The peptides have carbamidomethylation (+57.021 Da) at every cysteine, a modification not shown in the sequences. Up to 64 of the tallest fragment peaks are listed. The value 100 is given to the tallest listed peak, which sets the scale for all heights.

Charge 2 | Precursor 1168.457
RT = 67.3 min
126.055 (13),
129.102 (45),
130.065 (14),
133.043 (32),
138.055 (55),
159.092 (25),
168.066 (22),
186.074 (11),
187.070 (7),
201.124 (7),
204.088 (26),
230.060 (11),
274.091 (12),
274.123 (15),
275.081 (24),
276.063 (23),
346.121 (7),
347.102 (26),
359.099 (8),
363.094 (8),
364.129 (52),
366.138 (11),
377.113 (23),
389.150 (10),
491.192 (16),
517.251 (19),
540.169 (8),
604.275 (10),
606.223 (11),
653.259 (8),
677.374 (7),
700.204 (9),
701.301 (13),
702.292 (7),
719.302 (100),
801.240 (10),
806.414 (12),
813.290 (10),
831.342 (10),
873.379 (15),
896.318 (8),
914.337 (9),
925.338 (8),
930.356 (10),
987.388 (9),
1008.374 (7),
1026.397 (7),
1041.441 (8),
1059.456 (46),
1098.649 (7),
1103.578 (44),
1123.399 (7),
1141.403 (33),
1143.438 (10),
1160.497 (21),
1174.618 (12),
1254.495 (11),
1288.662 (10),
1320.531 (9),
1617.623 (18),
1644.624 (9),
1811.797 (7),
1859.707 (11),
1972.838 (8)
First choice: LDKCSDPGWTCCYTDLCNA
Est. probability: 0.99
Lower-ranked matches: n/a
Mods: only the fixed ones; Chemical formula: C95H142N26O35S4; Monoisotopic mass: 2334.9014 Da; Share of listed intensity explained: 42%; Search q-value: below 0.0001; Protein match: Uncharacterized protein (A0A8P4G9E3); Residues: 144-162
Annotation:
133.043  imm(C(cam))
159.092  imm(W)
187.070  y2-17
201.124  a2
346.121  y3-18
347.102  y3-17
363.094  internal CSD
364.129  y3
389.150  internal DLC
491.192  internal DKCS
517.251  b4
604.275  b5
719.302  b6
873.379  b8
930.356  b15^2
1041.441  b9-18
1059.456  b9
1160.497  b10
1320.531  b11
1617.623  y13
1859.707  b15

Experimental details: The biological material was derived from Dicentrarchus labrax. The sample: material: blood serum. Proteolytic enzyme: trypsin. The instrument in this experiment was Orbitrap Exploris 480.